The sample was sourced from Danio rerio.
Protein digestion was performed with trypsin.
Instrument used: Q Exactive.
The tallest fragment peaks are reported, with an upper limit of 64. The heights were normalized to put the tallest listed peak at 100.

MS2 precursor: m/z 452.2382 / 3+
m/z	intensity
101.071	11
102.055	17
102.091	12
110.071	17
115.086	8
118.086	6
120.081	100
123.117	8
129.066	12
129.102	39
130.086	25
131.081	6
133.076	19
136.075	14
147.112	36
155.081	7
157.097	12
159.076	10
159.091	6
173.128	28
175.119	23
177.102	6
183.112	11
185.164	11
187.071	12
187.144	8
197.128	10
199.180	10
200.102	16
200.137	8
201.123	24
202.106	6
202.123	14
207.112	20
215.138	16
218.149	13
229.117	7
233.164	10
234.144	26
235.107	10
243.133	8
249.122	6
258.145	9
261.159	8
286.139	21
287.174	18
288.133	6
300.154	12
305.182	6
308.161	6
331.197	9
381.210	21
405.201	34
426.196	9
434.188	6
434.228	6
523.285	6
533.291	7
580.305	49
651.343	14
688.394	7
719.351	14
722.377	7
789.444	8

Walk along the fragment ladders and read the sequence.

The precursor m/z of 452.2382 at charge 3+ translates to a neutral mass of 1353.693 Da.

Beginning at water plus a proton (19.018), read the y ions from the C-terminus:
y1 147.112: +128.094 = K
y2 234.144: +87.032 = S
y3 381.210: +147.066 = F
y5 523.285: +142.075 = a mass that would fit A + A
y6 580.305: +57.020 = G
y7 651.343: +71.038 = A
y8 722.377: +71.034 = A
From the last y ion up to MH+: 632.32 = unidentified residues

b ladder, read from the N-terminal end, beginning with a proton (1.007):
b(n) 157.097: +156.090 = a gap that could be R, or G + V
b(n) 286.139: +129.042 = E

The complement of y 722.377 lies 347.19 from b 286.139: unidentified residues

These singly charged ions give only part of the sequence: [gap 156.090]E[gap 347.19]AAG[gap 142.075]FSK.

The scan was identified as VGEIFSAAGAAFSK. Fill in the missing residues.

156.090 = VG (calculated 156.090)
347.19 = IFS (calculated 347.185)
142.075 = AA (calculated 142.074)
Calculated mass 1353.693 Da; observed 1353.693 Da.

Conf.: secure, 99%
Peak identities: imm. E at 102.055, imm. F at 120.081, a2 at 129.102, y1-NH3 at 130.086, y1 at 147.112, b2 at 157.097, int AAG at 200.102, y2 at 234.144, a3 at 258.145, b3 at 286.139, int GEI at 300.154, y3 at 381.210, y5 at 523.285, y6 at 580.305, y7 at 651.343, y8 at 722.377